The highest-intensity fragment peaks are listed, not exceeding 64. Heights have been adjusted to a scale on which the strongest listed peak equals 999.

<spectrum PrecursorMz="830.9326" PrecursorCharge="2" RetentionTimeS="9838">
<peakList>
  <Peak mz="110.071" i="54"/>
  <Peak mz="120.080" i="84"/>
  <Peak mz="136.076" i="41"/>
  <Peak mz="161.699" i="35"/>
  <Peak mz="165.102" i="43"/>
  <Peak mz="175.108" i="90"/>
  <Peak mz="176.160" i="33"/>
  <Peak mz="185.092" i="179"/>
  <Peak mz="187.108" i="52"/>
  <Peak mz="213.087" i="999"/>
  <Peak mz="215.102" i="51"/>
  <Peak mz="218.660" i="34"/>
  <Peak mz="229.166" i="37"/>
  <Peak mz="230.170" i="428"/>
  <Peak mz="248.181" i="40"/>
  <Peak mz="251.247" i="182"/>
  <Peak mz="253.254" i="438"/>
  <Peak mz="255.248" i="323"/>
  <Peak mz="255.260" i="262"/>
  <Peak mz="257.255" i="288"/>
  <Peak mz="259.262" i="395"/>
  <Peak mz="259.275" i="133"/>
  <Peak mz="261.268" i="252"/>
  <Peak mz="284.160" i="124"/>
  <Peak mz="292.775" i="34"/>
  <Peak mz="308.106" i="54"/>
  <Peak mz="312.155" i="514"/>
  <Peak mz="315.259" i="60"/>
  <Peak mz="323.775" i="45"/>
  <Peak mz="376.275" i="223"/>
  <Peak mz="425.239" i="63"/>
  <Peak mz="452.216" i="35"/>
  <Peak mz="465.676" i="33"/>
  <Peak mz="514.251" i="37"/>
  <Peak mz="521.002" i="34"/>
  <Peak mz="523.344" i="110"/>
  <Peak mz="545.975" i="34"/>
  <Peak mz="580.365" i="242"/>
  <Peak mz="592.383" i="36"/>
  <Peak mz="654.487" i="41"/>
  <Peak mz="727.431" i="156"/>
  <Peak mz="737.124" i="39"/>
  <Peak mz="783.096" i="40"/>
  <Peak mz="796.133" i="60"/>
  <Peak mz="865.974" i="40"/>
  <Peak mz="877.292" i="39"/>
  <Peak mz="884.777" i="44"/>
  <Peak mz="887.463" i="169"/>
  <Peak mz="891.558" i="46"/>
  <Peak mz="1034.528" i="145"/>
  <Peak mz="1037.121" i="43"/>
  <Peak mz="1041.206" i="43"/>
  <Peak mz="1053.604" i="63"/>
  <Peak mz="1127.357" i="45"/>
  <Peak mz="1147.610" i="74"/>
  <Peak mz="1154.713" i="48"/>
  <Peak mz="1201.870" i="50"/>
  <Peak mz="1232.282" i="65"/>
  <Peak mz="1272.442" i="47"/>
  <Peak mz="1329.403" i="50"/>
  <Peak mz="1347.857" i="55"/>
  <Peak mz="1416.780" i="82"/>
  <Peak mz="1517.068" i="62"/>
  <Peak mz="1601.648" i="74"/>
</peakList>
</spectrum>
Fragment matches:
376.275	y(1)
523.344	y(2)
580.365	y(3)
727.431	y(4)
887.463	y(5)
1034.528	y(6)
1147.610	y(7)
514.251	b(5)
185.092	b(2)-H2O
175.108	a(2)
120.080	immonium F
230.170	cleaved tag
Sequences that fit: {"TTPDVIFC[Carbamidomethyl]FGFK[TMT6plex]": 0.99}
Modifications: carbamidomethylation on C8 and a TMT 6/10/11-plex tag on K12
Chemical formula: C76[13C]4H118N15[15N]O20S
Monoisotopic mass: 1659.8534 Da
Precursor error: -1.6 ppm
Cleavages seen: 7 of 11
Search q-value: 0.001
Protein: Small ribosomal subunit protein eS24 (MGAL_10B046296, A0A8B6BL09)
Location: 52-63
Species: Mytilus galloprovincialis
Observed mass: 1659.851 Da

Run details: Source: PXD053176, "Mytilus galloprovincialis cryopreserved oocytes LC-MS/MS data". Source organism: Mytilus galloprovincialis. Sample conditions: material: oocytes; multiplexed conditions: seawater control, DMSO 1.5 M, ethylene glycol 1.5 M, each cryoprotectant with flash freezing or monitored slow freezing; fraction: 7. The proteins were cleaved with trypsin. Note that the instrument was LTQ Orbitrap Elite.